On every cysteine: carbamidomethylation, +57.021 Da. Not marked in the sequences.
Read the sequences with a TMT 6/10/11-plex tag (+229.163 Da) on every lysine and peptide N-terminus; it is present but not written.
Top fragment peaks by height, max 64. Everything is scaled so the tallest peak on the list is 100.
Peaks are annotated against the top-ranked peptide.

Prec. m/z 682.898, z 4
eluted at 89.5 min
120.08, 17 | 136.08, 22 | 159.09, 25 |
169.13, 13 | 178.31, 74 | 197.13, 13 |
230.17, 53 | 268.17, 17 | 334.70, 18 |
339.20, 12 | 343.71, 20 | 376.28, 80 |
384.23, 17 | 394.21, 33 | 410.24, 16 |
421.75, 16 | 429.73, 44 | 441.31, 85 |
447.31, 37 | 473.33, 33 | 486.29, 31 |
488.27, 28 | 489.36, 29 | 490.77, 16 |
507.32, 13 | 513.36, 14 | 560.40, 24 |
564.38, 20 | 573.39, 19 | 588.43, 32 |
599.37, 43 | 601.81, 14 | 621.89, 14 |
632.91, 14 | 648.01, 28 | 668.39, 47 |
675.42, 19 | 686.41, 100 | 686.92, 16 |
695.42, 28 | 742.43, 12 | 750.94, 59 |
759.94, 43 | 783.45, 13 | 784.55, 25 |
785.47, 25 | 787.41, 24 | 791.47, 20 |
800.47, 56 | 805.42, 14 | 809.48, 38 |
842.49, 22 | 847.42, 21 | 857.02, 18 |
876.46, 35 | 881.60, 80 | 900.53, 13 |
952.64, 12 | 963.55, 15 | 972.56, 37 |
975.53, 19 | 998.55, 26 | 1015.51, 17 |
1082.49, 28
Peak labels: nothing assigned
Call: unknown
Neutral mass: 2727.563 Da

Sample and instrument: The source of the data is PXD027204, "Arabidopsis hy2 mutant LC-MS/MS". The material is from Arabidopsis thaliana. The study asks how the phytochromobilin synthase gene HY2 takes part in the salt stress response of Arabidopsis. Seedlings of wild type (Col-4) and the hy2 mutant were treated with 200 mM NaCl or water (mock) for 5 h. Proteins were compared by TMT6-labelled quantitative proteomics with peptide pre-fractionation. The proteins underwent trypsin digestion. Instrument: Orbitrap Fusion Lumos (fragmentation by HCD).